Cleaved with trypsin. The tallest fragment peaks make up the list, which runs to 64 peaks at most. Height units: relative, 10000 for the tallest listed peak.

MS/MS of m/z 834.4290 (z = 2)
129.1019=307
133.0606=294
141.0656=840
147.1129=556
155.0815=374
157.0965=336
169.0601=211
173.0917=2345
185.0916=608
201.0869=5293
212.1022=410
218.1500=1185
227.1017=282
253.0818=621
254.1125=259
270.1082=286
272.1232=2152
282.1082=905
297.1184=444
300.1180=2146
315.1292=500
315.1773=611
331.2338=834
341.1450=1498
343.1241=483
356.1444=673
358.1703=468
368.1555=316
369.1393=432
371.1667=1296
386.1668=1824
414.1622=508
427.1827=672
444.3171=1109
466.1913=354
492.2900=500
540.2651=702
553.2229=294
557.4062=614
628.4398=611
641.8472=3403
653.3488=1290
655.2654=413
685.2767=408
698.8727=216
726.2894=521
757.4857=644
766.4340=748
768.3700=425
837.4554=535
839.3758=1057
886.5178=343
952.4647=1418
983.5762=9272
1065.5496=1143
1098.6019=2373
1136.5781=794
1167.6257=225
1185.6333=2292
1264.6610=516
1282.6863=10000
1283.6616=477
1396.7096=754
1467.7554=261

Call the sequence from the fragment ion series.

Neutral mass 1666.843 Da (precursor m/z 834.4290, 2+).

y series from the C-terminal end, starting value H2O + H+ (19.018):
y1 147.1129: +128.0951 = K
y2 218.1500: +71.0371 = A
y3 331.2338: +113.0838 = L/I
y4 444.3171: +113.0833 = L/I
y5 557.4062: +113.0891 = L/I
y6 628.4398: +71.0336 = A
y7 757.4857: +129.0459 = E
y8 886.5178: +129.0321 = E
y9 983.5762: +97.0584 = P
y10 1098.6019: +115.0257 = D
y11 1185.6333: +87.0314 = S
y12 1282.6863: +97.0530 = P
y14 1467.7554: +185.0691 = a gap that could be A + N, or G + Q
From the last y ion to the whole peptide (MH+): 200.10 = a gap that could be A + E

Reading from the N-terminal end, the b series starts at a proton (1.007):
b2 201.0869: +200.0796 = a gap that could be A + E
b3 272.1232: +71.0363 = A
b4 386.1668: +114.0436 = N
b? 685.2767: +299.1099 = a gap, left open

Combined: {200.0796}ANPSDPEEALLLAK. These steps give only the mass of each gap. Each L may be isoleucine.

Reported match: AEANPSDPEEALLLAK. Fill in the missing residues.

200.0796 Da is AE, whose residues add up to 200.080.
Total: 1666.841 Da calculated, 1666.843 Da from the precursor.

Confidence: 99%
Identified fragments: 147.1129 = y1; 218.1500 = y2; 331.2338 = y3; 444.3171 = y4; 557.4062 = y5; 628.4398 = y6; 757.4857 = y7; 886.5178 = y8; 983.5762 = y9; 492.2900 = y9²⁺; 1098.6019 = y10; 1185.6333 = y11; 1282.6863 = y12; 641.8472 = y12²⁺; 698.8727 = y13²⁺; 1467.7554 = y14; 201.0869 = b2; 272.1232 = b3; 386.1668 = b4; 685.2767 = b7; 129.1019 = y1-H2O; 1167.6257 = y11-H2O; 254.1125 = b3-H2O; 368.1555 = b4-H2O; 369.1393 = b4-NH3; 466.1913 = b5-NH3; 553.2229 = b6-NH3; 173.0917 = a2; 358.1703 = a4; 157.0965 = internal PS-CO; 185.0916 = internal PS; 212.1022 = internal NP; 227.1017 = internal PE; 282.1082 = internal PSD-H2O; 297.1184 = internal EAN-H2O; 300.1180 = internal PSD; 315.1292 = internal EAN; 356.1444 = internal PEE; 414.1622 = internal NPSD; 427.1827 = internal PEEA; 540.2651 = internal PEEAL; 653.3488 = internal PEEALL